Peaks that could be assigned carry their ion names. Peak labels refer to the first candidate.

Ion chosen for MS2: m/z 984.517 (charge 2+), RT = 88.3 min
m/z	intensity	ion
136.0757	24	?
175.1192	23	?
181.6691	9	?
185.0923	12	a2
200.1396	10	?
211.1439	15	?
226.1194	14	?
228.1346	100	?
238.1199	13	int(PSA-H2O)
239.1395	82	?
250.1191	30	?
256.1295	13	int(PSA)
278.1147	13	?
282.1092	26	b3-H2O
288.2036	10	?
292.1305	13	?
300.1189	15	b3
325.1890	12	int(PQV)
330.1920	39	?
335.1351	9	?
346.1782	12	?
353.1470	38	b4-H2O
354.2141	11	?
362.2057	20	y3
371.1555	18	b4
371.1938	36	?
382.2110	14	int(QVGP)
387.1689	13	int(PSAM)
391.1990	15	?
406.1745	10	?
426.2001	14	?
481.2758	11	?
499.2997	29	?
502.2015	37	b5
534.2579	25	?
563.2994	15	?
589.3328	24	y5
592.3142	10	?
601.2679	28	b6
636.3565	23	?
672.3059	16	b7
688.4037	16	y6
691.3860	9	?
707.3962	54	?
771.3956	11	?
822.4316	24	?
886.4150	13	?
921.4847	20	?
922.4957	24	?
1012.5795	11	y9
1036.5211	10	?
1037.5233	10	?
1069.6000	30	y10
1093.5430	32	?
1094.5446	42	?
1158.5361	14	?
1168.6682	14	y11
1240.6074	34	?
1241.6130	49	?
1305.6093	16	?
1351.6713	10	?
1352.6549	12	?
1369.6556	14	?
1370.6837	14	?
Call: DPSAMVAQVGPQVVNINTK
Chance of being right: 0.99
Mods: none; Monoisotopic mass: 1967.0146 Da; Bond coverage: 11 of 18; Organism: Mycobacterium tuberculosis; Observed mass: 1967.019 Da; Order taken from the database: D1-S3, P11-V13, N15-I16, N17-K19

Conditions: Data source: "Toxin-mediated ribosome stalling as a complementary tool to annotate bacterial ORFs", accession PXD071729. The sample under study is from Mycobacterium tuberculosis H37Rv. The enzyme used for digestion was trypsin. Instrument: Orbitrap Eclipse.